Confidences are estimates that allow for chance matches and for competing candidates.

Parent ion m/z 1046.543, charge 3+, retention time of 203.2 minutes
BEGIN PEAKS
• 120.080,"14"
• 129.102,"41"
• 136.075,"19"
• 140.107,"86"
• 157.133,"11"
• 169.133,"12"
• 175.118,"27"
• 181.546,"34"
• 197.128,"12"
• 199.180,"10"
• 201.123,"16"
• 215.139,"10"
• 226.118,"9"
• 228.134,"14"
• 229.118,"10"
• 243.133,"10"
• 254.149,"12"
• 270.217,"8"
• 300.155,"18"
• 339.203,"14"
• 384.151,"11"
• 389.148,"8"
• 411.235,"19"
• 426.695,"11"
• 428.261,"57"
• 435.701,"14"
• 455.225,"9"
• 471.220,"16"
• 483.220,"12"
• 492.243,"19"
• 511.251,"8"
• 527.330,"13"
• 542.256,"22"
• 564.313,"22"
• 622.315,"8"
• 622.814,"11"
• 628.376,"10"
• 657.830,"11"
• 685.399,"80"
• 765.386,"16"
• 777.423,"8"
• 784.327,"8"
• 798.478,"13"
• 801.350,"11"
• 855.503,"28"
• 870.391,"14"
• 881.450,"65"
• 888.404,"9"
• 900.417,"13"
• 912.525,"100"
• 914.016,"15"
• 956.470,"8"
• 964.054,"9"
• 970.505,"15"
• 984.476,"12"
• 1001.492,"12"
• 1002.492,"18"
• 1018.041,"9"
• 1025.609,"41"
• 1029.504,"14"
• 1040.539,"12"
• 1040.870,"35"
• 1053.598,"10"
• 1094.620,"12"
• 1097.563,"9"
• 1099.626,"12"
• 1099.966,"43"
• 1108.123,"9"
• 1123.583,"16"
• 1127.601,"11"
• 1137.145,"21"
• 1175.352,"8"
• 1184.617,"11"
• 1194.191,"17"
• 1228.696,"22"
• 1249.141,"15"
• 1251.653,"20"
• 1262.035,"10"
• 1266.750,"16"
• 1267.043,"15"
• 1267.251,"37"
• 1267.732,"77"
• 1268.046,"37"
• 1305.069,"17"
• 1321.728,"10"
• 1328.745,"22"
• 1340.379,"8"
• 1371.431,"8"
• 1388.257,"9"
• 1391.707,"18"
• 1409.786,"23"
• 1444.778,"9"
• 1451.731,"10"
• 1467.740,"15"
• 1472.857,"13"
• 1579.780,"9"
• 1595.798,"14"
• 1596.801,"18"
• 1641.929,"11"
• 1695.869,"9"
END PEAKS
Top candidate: EVKGDLENAFLNLVQCIQNKPLYFADR [fairly confident]
Chemical formula: C141H221N37O42S
Matched intensity: 18%
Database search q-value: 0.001
Residues the ladder does not order: E1-V2, K3-A9, L11-V14, C16-I17, N19-K20, P21-D26
Labelled peaks: F immonium at 120.080 | Y immonium at 136.075 | y1 at 175.118 | a2 at 201.123 | b2 at 229.118 | b3-18 at 339.203 | b5-18 at 511.251 | y7 at 881.450 | b9 at 956.470 | y25^3+ at 970.505 | y17^2+ at 1018.041 | p-18^3+ at 1040.539 | p-17^3+ at 1040.870 | y9 at 1123.583 | y10 at 1251.653 | y12 at 1467.740 | y13 at 1595.798 | y13 isotope at 1596.801

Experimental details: Species in the dataset: Escherichia coli and Homo sapiens. The study tests whether pre-fixing cells with 4% formaldehyde, optionally followed by Triton X-100 permeabilization, preserves cell structure and improves in situ protein labeling and crosslinking for crosslinking mass spectrometry. These runs are monovalent NHS-ester labeling experiments in A549 lung carcinoma cells, comparing live cells with formaldehyde-fixed and fixed plus permeabilized cells, to measure the percent of the proteome labeled. Conditions of this sample: strain: A549; material: cells; treatment: no fixation; dose: 1 mM labeling reagent; time: 30 min labeling; medium: Ham's F-12K with 10% FBS. Digestion enzyme: trypsin. The spectra come from Orbitrap Eclipse, and fragmentation was by HCD.